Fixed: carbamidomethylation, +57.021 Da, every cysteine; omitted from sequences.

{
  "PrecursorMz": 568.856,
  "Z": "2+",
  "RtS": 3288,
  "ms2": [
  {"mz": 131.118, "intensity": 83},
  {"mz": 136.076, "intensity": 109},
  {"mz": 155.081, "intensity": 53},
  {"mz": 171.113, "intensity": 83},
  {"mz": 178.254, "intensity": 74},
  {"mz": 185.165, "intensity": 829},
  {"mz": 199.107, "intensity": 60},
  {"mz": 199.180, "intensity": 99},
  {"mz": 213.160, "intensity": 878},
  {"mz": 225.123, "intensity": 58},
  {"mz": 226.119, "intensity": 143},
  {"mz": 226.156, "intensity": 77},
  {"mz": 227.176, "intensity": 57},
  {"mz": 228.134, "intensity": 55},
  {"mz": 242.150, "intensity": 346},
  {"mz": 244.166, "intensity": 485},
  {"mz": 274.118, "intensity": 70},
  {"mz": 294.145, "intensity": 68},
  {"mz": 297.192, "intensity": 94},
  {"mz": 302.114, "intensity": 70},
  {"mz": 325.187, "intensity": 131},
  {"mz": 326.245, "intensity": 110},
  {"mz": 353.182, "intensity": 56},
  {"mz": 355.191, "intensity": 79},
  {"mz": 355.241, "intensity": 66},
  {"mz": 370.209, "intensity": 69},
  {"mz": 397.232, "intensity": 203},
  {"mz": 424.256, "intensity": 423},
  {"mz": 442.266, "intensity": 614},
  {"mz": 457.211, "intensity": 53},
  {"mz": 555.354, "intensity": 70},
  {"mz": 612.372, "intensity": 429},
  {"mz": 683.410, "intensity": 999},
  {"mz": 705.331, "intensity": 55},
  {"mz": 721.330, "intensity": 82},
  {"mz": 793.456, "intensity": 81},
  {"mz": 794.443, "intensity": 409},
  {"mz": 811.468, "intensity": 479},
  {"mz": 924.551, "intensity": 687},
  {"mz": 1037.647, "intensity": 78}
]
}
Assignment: VLLQAGIPTPK
Confidence in the match: very high
Could also be: -
PTMs: none; Elemental formula: C53H93N13O14; Explained intensity: 84%; Cleavages seen: 7 of 10; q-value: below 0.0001; Neutral mass: 1135.697 Da; Order not shown by the fragments: V1-L2, P8-T9, P10-K11
Peak labels: 171.113 is int GI, 185.165 is a2, 199.107 is int PT, 199.180 is int LL-CO, 213.160 is b2, 226.156 is y2-H2O, 227.176 is int LL, 242.150 is int LQ, 244.166 is y2, 326.245 is b3, 370.209 is int LQAG, 397.232 is y8-H2O++, 424.256 is y4-H2O, 442.266 is y4, 555.354 is y5, 612.372 is y6, 683.410 is y7, 793.456 is y8-H2O, 794.443 is y8-NH3, 811.468 is y8, 924.551 is y9

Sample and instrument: Source organism: Moorella thermoacetica ATCC 39073. Sample conditions: strain: ATCC 39073. Peptides were generated by digestion with trypsin. Instrument and fragmentation method: Orbitrap Fusion Lumos, HCD.